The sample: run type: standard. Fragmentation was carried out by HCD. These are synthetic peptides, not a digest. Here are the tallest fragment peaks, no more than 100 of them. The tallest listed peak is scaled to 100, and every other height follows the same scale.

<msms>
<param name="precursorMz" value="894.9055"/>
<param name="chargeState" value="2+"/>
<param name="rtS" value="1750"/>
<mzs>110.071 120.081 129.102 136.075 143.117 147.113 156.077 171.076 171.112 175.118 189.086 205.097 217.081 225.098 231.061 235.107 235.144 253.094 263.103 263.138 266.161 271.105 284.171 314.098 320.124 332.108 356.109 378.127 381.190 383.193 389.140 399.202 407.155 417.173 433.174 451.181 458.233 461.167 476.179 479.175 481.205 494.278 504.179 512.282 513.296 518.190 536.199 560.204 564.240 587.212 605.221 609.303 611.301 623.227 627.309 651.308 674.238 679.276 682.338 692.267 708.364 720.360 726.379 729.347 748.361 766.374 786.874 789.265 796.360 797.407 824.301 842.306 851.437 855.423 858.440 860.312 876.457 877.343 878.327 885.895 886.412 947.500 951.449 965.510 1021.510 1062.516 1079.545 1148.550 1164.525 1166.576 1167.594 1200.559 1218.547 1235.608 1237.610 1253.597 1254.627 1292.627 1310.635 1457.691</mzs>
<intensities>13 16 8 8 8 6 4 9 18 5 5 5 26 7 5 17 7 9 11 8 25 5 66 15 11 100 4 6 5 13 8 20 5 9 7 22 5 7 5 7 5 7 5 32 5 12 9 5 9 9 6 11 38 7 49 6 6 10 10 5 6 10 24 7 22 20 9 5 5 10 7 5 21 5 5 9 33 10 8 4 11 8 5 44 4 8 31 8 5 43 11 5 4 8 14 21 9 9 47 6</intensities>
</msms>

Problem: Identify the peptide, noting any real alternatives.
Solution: TDDFGSSNAPAVDLDHK (confidence 99%)

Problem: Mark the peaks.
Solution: 332.11 b3, 284.17 y2, 627.31 y5, 1310.64 y13, 965.51 y9, 1166.58 y11, 611.30 internal-PAVDLD, 876.46 y8-H2O, 512.28 y4, 1079.55 y10, 217.08 b2, 266.16 y2-H2O, 726.38 y6, 451.18 a4, 1253.60 y12, 399.20 y3, 171.11 internal-AV, 235.11 internal-DF-CO, 120.08 F immonium, 314.10 b3-H2O, 110.07 H immonium, 383.19 internal-PAVD, 518.19 b5-H2O, 320.12 internal-DFG, 263.10 internal-DF, 609.30 y5-H2O, 797.41 y7, 720.36 y14-H2O++, 877.34 b9-H2O, 786.87 y15++, 1292.63 y13-H2O, 536.20 b5, 253.09 internal-DH, 1148.55 y11-H2O, 129.10 y1-H2O, 947.50 y9-H2O, 1235.61 y12-H2O, 878.33 b9-NH3, 1062.52 y10-NH3, 143.12 internal-AV-CO, 623.23 b6, 729.35 y14++, 461.17 b4-H2O, 494.28 y4-H2O, 824.30 b8, 225.10 internal-DH-CO, 479.18 b4, 1457.69 y14, 378.13 internal-DDF, 147.11 y1, 605.22 b6-H2O, 708.36 y6-H2O, 189.09 a2, 407.16 internal-DFGS, 381.19 y3-H2O, 231.06 internal-DD, 481.21 internal-DLDH, 205.10 internal-FG, 885.90 p-H2O++

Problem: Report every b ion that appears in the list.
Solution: b2, b3, b4, b5, b6 and b8.

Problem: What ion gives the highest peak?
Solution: m/z 332.108 is b3: the first 3 residues (TDD), charge 1+.

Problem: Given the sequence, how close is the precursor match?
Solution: The m/z calculates to 894.9054, so the error is +0.1 ppm.